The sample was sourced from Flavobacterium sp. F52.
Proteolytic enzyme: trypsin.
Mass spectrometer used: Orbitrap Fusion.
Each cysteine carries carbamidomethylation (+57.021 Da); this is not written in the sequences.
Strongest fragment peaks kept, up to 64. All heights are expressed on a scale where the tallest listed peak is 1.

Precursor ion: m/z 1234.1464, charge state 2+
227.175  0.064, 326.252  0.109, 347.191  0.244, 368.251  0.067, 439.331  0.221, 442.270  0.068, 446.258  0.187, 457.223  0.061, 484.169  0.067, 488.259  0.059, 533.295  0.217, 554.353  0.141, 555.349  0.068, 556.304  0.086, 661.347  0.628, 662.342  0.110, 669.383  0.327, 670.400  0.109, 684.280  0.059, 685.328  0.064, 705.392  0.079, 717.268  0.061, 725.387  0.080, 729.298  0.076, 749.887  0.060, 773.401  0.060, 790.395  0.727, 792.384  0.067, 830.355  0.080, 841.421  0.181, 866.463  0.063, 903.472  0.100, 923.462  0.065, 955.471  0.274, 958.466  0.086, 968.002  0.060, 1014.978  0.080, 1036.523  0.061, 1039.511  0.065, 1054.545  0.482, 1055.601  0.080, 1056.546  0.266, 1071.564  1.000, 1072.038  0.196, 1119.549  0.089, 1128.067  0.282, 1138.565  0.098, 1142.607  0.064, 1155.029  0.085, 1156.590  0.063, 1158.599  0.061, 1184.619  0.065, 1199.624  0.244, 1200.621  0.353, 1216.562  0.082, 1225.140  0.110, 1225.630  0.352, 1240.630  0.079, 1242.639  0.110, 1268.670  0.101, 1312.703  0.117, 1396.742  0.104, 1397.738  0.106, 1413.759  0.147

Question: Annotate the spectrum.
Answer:
227.175  LL internal
347.191  y3
439.331  b4
446.258  y4
533.295  y5
554.353  b5
661.347  y7
669.383  b6
790.395  y8
841.421  b8
903.472  y9
955.471  b9
1014.978  y21^2
1036.523  b10-H2O
1054.545  b10
1071.564  y11
1119.549  y23-NH3^2
1128.067  y23^2
1138.565  b11-NH3
1142.607  y12
1184.619  y24^2
1199.624  y13
1200.621  y13 isotope
1225.140  parent-H2O^2
1225.630  parent-NH3^2
1268.670  b12
1312.703  y14
1396.742  b14
1397.738  b14 isotope
1413.759  y15

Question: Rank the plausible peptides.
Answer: VLLLDDN[+0.9840]GNVTLGAPAIEGASVEAK
Chance of being right: 85%
Other contenders: VLLLDDNGN[+0.9840]VTLGAPAIEGASVEAK (confidence 10%)

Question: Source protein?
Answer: Large ribosomal subunit protein bL21 (rplU, A0AA94F205, Flavobacterium columnare), residues 38 to 62 (shared; other genes: 1).

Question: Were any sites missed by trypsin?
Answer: Missed cleavages: none.

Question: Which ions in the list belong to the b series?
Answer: b4, b5, b6, b8, b9, b10, b12 and b14.